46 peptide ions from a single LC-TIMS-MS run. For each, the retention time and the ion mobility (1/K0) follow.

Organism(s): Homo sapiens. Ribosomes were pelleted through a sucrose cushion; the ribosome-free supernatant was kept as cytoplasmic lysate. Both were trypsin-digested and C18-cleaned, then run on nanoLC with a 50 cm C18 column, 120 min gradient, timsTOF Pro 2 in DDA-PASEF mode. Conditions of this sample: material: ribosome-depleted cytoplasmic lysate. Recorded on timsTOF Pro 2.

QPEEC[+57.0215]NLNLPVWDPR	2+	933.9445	82.1	1.101
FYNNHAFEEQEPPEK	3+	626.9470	36.9	0.851
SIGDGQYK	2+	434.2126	15.5	0.774
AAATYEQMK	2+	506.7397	18.7	0.835
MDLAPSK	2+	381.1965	25.1	0.742
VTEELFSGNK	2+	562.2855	41.0	0.846
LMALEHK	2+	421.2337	36.3	0.796
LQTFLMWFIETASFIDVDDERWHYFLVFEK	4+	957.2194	106.0	1.066
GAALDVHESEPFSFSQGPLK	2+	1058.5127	75.2	1.228
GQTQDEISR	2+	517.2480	12.0	0.815
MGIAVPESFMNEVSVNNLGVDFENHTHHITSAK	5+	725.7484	93.9	0.928
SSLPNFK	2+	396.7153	38.2	0.725
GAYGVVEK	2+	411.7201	20.4	0.756
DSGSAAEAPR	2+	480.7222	10.4	0.793
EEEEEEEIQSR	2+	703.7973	19.6	0.916
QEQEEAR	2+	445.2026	4.0	0.779
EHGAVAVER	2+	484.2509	10.8	0.808
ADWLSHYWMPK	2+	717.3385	78.1	1.000
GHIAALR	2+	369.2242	14.3	0.743
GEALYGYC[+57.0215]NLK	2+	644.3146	50.2	0.948
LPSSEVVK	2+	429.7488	26.8	0.777
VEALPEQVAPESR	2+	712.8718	48.8	0.964
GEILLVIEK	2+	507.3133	72.6	0.823
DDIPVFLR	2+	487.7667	79.7	0.796
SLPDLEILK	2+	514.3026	82.0	0.842
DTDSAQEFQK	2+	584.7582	19.1	0.871
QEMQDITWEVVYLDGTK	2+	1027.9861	96.4	1.184
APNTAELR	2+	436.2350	18.1	0.775
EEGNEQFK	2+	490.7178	12.2	0.793
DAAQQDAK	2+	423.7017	2.4	0.762
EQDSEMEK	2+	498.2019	9.1	0.820
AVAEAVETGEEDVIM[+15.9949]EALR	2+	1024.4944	89.0	1.151
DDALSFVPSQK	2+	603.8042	63.1	0.913
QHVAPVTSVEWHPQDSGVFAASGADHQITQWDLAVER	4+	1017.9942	84.3	1.188
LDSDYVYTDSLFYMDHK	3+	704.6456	82.0	0.945
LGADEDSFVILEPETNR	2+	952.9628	83.5	1.135
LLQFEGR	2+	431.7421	44.8	0.788
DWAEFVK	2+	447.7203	67.9	0.813
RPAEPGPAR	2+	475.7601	9.1	0.776
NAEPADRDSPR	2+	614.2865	9.0	0.909
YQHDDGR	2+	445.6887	2.7	0.765
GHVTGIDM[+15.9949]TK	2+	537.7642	11.8	0.852
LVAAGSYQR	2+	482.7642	21.8	0.819
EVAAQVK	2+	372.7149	11.9	0.714
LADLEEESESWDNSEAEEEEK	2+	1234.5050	61.4	1.232
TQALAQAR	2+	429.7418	13.1	0.789